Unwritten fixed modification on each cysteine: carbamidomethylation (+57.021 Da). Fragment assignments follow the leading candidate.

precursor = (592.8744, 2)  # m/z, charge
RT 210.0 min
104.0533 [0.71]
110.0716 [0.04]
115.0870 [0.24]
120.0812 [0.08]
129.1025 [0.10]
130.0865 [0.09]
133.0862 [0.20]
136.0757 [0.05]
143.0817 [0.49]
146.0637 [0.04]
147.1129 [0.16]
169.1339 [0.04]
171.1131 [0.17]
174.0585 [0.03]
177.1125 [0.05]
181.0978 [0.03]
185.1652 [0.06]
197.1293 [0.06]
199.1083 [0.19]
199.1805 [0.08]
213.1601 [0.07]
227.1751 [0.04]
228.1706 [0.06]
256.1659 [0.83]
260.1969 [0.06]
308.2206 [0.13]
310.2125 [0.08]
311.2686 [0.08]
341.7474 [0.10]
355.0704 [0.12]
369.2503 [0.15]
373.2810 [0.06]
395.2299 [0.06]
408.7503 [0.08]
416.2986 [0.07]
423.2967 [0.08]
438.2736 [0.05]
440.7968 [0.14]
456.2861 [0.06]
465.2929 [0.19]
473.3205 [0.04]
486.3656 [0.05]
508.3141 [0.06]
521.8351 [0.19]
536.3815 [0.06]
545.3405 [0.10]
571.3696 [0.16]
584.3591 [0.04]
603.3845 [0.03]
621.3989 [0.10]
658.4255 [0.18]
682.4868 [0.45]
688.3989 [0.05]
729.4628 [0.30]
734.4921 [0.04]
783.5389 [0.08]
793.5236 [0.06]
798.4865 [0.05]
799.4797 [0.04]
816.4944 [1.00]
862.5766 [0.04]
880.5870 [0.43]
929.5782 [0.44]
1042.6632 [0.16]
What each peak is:
147.1129  y1
260.1969  y2
416.2986  y3
545.3405  y4
658.4255  y5
729.4628  y6
816.4944  y7
408.7503  y7^2+
929.5782  y8
465.2929  y8^2+
1042.6632  y9
521.8351  y9^2+
143.0817  b1
256.1659  b2
369.2503  b3
456.2861  b4
129.1025  y1-H2O
130.0865  y1-NH3
798.4865  y7-H2O
438.2736  b4-H2O
115.0870  a1
228.1706  a2
584.3591  prec-NH3^2+
199.1805  internal LL-CO
227.1751  internal LL
Matches:
  [Carbamyl]-VLLSALERLK (prob. 0.99)
PTMs: carbamylation on the N-terminus | Chemical formula: C53H97N15O15 | Calculated monoisotopic mass: 1183.7289 Da | Mass error: +4.5 ppm | Cleavages seen: 9 of 9 | From protein: C-1-tetrahydrofolate synthase, cytoplasmic (MTHFD1, P11586) | Protein positions: 355-364 | Measured neutral mass: 1183.734 Da

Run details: Sample from Homo sapiens. Experimental condition: method: Q Exactive, LC-MS/MS. Proteolysis: trypsin. Fragmentation = HCD.